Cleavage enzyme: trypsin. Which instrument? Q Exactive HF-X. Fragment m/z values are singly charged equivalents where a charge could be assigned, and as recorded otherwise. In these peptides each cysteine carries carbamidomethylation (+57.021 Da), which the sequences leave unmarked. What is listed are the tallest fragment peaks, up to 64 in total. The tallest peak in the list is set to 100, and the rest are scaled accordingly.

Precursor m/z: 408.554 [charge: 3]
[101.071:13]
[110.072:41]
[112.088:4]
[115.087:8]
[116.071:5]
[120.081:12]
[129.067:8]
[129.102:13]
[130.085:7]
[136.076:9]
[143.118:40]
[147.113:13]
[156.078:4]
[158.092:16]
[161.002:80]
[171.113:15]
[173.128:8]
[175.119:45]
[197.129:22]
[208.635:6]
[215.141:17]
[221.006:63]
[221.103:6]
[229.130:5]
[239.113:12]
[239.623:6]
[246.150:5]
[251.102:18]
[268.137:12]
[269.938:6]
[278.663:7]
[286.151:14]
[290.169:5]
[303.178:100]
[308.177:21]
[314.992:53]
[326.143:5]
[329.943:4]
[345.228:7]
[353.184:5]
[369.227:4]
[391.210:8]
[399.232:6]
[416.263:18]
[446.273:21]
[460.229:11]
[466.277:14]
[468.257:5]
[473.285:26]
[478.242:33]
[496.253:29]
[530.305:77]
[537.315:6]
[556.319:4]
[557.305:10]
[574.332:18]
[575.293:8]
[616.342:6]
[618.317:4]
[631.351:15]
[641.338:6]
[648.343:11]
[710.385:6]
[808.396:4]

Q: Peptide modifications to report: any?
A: None.

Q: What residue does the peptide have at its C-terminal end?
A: Arginine, R.

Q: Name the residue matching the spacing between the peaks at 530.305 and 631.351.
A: The residue matching the gap of 101.046 is threonine (T), residue mass 101.048.

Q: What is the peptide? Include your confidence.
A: AVHTSPTGGLGAR (confidence 99%)

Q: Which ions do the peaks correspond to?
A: 101.071 (GA-CO internal); 110.072 (immonium H); 112.088 (immonium R-NH3); 129.067 (GA internal); 143.118 (a2); 158.092 (y1-NH3); 171.113 (b2); 175.119 (y1); 208.635 (y4(2+)); 221.103 (HT-H2O internal); 229.130 (y2-NH3); 239.113 (HT internal); 239.623 (b5-H2O(2+)); 286.151 (y3-NH3); 303.178 (y3); 308.177 (b3); 391.210 (b4-H2O); 399.232 (y4-NH3); 416.263 (y4); 468.257 (a5); 473.285 (y5); 478.242 (b5-H2O); 496.253 (b5); 530.305 (y6); 575.293 (b6-H2O); 631.351 (y7); 808.396 (b9)

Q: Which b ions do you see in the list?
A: b2, b3, b5 and b9.